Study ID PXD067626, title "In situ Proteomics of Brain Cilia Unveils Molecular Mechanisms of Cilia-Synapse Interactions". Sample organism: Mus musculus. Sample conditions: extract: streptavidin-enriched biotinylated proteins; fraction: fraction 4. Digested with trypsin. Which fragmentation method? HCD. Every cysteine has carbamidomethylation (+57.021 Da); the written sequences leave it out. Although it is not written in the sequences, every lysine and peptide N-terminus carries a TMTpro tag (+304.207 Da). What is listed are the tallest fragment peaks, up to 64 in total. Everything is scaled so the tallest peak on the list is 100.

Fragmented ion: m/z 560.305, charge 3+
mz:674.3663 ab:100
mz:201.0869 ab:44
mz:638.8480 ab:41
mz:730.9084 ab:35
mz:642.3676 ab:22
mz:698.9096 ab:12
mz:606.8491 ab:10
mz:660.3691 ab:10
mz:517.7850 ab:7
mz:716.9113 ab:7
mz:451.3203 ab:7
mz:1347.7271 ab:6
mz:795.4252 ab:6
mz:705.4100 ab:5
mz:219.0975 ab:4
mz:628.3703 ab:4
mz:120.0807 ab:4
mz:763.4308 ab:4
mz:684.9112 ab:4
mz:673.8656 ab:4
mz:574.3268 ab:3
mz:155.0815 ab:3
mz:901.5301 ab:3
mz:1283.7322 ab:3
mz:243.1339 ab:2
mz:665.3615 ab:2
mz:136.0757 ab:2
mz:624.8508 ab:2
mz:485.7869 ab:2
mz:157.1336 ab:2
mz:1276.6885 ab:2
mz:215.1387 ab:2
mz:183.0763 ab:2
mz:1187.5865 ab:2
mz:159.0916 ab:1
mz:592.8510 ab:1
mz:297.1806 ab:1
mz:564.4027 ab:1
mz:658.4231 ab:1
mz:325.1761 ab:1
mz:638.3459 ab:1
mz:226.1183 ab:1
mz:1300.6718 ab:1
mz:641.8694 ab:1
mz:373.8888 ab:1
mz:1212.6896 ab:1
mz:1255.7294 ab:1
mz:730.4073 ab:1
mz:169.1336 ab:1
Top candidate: TIRPM[Oxidation]DIEAIEA
ID confidence: 95%
Calculated mass: 1677.8932 Da
Backbone bonds with an ion: 6 of 11
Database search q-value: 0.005
Species: Mus musculus
Cleavage: one end was not made by the enzyme
Residues whose order the peaks leave open: T1-D6
Identified fragments:
- y(2)-H2O, 201.09
- int IE-CO, 215.14
- y(2), 219.10
- int IE, 243.13
- b(6)++, 517.79
- b(7)++, 574.33
- b(8)++, 638.85
- b(3)-NH3, 658.42
- b(9)-H2O++, 665.36
- b(9)++, 674.37
- b(10)++, 730.91
- b(11)++, 795.43
- b(5)-H2O, 901.53
- b(8)-CH4SO, 1212.69
- b(8), 1276.69
- b(9)-CH4SO, 1283.73
- b(9), 1347.73